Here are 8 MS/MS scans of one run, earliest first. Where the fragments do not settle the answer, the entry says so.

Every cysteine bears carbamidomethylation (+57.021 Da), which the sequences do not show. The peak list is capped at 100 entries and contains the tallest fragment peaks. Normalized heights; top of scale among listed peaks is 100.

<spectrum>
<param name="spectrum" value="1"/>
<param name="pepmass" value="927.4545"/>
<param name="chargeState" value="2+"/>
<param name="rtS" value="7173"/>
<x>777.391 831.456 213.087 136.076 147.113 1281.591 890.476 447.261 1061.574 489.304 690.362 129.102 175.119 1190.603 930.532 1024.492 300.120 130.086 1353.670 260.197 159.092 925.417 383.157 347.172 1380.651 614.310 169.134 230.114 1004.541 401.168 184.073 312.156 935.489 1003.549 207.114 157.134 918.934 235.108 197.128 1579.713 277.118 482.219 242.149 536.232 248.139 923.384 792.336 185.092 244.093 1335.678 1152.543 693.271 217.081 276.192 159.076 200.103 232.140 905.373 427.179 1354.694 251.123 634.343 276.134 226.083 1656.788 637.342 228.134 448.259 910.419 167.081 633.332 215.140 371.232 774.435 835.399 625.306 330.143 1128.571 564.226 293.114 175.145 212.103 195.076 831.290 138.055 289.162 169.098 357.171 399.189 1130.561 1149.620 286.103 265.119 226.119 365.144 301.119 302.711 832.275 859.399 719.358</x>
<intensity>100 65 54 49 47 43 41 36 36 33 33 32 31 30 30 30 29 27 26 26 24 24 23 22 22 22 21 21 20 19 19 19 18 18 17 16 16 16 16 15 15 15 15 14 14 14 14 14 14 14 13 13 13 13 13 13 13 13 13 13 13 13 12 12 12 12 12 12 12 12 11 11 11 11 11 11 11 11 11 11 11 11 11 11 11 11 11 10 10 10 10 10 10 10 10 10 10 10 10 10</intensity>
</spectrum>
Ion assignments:
y8: 831.456
imm(Y): 136.076
y1: 147.113
y10: 1061.574
y4: 489.304
y1-H2O: 129.102
y11: 1190.603
y9: 930.532
internal-PDS: 300.120
y1-NH3: 130.086
y12: 1353.670
y2: 260.197
a2: 169.134
internal-PDST: 401.168
b3: 312.156
b2: 197.128
b5-H2O: 482.219
b8: 923.384
b7: 792.336
y12-H2O: 1335.678
internal-PDSTYE: 693.271
b8-H2O: 905.373
y15: 1656.788
internal-GGL: 228.134
y3-NH3: 371.232
y7: 774.435
internal-PDSTY: 564.226
b4: 399.189
y13-NH3^2: 719.358
Matches:
* VPDSTYEMVGGLDTQIK via the M+1 peak	very strong
Formula: C80H129N19O29S
Monoisotopic mass: 1851.8924 Da
Bonds covered: 12 of 16

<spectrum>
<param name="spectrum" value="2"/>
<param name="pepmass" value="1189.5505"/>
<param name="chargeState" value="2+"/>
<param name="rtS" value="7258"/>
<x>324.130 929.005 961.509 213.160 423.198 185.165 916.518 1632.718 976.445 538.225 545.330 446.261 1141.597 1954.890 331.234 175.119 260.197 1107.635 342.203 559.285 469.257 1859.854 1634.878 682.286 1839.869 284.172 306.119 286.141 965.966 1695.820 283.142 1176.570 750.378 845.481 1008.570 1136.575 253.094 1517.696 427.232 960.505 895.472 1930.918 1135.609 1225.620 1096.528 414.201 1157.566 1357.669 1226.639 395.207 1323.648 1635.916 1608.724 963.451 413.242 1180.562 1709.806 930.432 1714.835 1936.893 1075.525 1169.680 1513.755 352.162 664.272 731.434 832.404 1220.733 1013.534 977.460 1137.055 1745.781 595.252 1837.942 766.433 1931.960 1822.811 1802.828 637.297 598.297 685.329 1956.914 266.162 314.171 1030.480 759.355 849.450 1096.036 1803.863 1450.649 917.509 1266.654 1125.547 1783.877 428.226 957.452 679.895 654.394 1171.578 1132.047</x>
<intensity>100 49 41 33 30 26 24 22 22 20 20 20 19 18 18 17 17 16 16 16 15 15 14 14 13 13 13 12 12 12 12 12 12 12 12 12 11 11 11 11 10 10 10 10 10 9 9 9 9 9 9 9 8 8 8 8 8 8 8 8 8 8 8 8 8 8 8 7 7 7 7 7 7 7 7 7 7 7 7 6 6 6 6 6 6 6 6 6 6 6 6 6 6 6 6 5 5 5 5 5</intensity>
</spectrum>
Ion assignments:
b3: 324.130
b4: 423.198
y10: 976.445
b5: 538.225
y19: 1954.890
y5: 469.257
b7: 682.286
y18: 1839.869
y2: 284.172
b3-H2O: 306.119
y16: 1695.820
y12: 1176.570
y4-NH3: 395.207
y13: 1323.648
y19-H2O: 1936.893
y11: 1075.525
internal-HVN[Deamidated]: 352.162
b7-H2O: 664.272
y8: 832.404
b6: 595.252
y18-NH3: 1822.811
y6: 598.297
y7: 685.329
y2-H2O: 266.162
Matches:
* DAHVN[Deamidated]GSPFQFTVGSFSEGGAHK via the M+1 peak	strong
Formula: C105H149N29O35
Monoisotopic mass: 2376.0771 Da
Bonds covered: 14 of 22

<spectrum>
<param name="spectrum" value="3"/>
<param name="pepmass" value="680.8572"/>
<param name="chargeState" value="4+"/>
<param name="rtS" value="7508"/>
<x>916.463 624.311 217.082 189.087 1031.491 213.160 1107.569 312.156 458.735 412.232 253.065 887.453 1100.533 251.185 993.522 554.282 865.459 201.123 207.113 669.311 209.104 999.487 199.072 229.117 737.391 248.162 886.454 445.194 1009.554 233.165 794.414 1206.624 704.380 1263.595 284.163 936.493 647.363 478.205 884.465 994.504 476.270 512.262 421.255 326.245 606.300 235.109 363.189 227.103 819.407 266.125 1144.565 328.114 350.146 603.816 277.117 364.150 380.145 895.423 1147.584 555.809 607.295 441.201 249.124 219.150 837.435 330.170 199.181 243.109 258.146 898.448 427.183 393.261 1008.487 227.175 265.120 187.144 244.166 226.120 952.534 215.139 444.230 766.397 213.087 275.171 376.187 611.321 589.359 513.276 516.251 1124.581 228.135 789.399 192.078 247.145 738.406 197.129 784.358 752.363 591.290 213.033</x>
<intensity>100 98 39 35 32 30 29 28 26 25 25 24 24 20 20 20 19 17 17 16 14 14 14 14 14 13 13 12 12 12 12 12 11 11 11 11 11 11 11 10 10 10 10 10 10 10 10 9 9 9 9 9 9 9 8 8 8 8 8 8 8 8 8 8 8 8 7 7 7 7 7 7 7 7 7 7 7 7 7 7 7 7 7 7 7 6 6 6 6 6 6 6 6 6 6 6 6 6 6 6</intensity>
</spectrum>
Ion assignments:
b11-NH3: 1107.569
b11-NH3^2: 554.282
b2: 209.104
y9: 1009.554
b5: 512.262
b3: 266.125
y10^2: 555.809
y8: 952.534
y11-H2O^2: 611.321
b11: 1124.581
y14-H2O^2: 789.399
Matches:
* AHGVFILNSNAQEVETGPGPHLLYR via the M+1 peak	moderate

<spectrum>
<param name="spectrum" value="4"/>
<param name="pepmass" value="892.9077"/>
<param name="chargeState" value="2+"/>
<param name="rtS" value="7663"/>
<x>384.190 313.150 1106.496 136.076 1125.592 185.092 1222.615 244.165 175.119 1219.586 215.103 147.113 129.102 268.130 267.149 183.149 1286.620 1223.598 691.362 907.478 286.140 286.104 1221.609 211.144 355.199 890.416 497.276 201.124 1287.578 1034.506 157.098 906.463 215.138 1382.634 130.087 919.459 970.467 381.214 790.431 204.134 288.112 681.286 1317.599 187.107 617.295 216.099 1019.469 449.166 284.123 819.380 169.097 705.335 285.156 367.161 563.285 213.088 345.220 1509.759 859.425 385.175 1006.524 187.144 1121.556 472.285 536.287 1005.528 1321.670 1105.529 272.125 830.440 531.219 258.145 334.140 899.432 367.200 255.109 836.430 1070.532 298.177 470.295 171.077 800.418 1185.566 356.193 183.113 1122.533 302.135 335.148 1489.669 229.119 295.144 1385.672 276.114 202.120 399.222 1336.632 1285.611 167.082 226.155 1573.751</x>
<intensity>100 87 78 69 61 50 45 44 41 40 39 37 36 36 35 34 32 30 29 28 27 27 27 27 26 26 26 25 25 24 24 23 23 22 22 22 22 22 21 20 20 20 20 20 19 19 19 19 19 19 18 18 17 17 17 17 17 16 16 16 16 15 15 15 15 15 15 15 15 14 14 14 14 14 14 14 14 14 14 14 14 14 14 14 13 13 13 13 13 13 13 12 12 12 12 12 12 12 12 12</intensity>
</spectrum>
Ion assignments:
y1: 175.119
a2: 267.149
y6: 691.362
y9: 1034.506
y8: 919.459
y7: 790.431
y12: 1317.599
y10: 1105.529
y2: 335.148
y14: 1489.669
b2: 295.144
Matches:
* FFN[Deamidated]GPDADEVTAAICR via the M+1 peak	strong
Formula: C77H114N20O27S
Monoisotopic mass: 1782.7883 Da
Bonds covered: 9 of 15

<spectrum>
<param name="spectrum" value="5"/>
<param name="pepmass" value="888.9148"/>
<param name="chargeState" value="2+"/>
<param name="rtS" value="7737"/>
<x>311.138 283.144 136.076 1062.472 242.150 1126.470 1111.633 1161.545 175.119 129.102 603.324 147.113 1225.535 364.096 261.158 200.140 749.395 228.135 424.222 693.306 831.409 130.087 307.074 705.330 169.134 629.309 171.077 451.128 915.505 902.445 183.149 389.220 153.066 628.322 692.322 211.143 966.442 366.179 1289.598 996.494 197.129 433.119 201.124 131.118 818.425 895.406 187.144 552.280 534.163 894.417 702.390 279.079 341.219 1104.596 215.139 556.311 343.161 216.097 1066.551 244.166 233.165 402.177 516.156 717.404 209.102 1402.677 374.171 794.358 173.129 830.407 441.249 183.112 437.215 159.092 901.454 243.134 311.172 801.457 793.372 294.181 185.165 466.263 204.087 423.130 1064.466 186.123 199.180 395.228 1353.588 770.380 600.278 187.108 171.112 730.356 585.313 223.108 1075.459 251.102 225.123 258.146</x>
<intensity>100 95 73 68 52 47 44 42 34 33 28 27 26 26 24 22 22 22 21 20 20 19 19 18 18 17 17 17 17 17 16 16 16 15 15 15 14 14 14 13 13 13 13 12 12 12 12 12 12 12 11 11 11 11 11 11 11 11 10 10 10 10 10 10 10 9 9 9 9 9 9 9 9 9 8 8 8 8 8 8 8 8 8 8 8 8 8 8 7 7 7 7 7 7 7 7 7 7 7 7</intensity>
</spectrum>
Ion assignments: -
Matches: not identified

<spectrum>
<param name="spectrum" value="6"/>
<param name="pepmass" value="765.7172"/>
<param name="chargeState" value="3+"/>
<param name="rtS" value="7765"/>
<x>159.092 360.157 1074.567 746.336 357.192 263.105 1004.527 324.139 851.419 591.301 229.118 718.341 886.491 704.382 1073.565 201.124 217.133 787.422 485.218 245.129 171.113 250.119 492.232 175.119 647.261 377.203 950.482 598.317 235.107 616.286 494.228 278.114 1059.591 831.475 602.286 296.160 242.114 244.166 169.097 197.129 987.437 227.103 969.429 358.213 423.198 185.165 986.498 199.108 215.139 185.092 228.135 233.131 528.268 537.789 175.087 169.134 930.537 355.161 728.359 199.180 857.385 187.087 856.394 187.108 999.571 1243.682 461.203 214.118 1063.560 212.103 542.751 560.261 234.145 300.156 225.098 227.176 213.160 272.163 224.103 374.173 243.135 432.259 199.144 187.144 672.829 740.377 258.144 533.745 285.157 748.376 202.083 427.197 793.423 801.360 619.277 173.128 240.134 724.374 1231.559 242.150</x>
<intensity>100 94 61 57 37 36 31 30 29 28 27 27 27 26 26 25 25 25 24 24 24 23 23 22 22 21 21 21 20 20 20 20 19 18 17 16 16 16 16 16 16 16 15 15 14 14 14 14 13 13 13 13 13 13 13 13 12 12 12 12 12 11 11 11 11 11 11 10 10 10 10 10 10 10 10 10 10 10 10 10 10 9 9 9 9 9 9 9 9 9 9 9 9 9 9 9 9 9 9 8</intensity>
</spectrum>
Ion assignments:
imm(W): 159.092
b6: 746.336
b2: 324.139
y7: 851.419
y5: 591.301
a6: 718.341
y8-CH4SO: 886.491
y6: 704.382
y7-CH4SO: 787.422
b9-H2O^2: 485.218
y4: 492.232
b5: 647.261
y3: 377.203
y8: 950.482
b11^2: 616.286
b9^2: 494.228
internal-PGS: 242.114
b9: 987.437
b9-H2O: 969.429
internal-PFL: 358.213
internal-GEHV: 423.198
y9-CH4SO: 999.571
y9: 1063.560
b10^2: 542.751
internal-PGS-H2O: 224.103
b12^2: 672.829
y2-H2O: 258.144
b10-H2O^2: 533.745
a5: 619.277
b11: 1231.559
Matches:
* WHGEHVPGSPFLVM[Oxidation]IVDTEK via the M+1 peak	very strong
Formula: C105H156N26O30S
Monoisotopic mass: 2293.1201 Da
Bonds covered: 12 of 19

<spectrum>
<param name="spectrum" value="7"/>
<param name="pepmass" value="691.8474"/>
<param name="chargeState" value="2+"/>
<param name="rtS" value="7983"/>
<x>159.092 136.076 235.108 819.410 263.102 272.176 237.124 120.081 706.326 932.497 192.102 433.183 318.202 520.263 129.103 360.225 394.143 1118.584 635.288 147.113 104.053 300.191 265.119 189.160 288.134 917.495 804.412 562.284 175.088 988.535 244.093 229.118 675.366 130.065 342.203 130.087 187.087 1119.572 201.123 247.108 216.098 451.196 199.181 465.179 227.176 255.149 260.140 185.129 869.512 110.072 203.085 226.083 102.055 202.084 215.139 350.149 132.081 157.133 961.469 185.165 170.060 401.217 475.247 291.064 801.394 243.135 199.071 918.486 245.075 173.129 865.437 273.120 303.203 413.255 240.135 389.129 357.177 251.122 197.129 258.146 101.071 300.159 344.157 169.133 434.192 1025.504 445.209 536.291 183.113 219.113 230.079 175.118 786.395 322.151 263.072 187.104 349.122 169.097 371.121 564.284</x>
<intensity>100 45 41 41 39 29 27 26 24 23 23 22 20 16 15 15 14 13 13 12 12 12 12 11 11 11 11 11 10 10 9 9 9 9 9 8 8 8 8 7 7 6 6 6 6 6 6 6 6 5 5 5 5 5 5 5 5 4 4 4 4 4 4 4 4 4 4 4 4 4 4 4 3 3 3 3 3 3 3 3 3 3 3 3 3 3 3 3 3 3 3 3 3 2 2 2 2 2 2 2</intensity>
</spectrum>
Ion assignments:
a2: 235.108
b2: 263.102
imm(F): 120.081
y1-H2O: 129.103
y4: 360.225
b3: 394.143
y1: 147.113
imm(M): 104.053
y9: 917.495
y8: 804.412
y6: 562.284
y10: 988.535
y7: 675.366
y1-NH3: 130.087
y11: 1119.572
b4: 465.179
imm(E): 102.055
y5: 475.247
y3: 303.203
internal-MALE: 445.209
internal-DGG: 230.079
y8-H2O: 786.395
Matches:
* DFMALELSDGGVK via the M+1 peak	strong
Formula: C60H96N14O21S
Monoisotopic mass: 1380.6595 Da
Bonds covered: 10 of 12

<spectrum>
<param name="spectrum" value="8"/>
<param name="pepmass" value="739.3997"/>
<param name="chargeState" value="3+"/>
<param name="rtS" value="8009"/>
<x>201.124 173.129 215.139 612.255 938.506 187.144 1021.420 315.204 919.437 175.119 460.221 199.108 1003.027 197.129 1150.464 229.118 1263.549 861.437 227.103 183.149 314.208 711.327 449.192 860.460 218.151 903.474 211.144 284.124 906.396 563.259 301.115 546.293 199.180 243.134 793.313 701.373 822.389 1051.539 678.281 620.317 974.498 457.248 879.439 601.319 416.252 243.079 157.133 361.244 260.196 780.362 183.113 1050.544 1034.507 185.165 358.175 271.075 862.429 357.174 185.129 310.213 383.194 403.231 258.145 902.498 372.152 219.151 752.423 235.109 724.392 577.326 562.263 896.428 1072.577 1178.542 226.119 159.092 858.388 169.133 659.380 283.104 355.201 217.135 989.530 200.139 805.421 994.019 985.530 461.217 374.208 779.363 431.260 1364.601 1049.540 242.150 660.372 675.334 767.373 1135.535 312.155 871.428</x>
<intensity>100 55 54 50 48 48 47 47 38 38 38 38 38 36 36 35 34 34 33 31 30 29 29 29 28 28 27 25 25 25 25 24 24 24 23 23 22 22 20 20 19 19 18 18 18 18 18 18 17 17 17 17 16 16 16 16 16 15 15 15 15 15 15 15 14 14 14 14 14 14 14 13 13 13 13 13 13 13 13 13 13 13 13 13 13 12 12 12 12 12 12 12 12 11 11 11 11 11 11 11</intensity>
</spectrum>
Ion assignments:
y16^2: 938.506
y17^2: 1003.027
y7: 861.437
a2: 183.149
y14^2: 860.460
b2: 211.144
y18^3: 701.373
y18^2: 1051.539
y3: 361.244
y2: 260.196
y12^2: 752.423
y6: 724.392
y5: 577.326
y17-H2O^2: 994.019
Matches:
* LPEGVSEYRIPIHFTDTLK via the M+1 peak	strong
Formula: C102H159N25O30
Monoisotopic mass: 2214.1685 Da
Bonds covered: 10 of 18

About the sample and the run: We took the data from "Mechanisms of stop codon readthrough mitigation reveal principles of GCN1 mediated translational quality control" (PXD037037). The study covers Caenorhabditis elegans and Homo sapiens. The sample was digested using trypsin. Tandem mass spectra were obtained on Q Exactive HF by means of HCD fragmentation.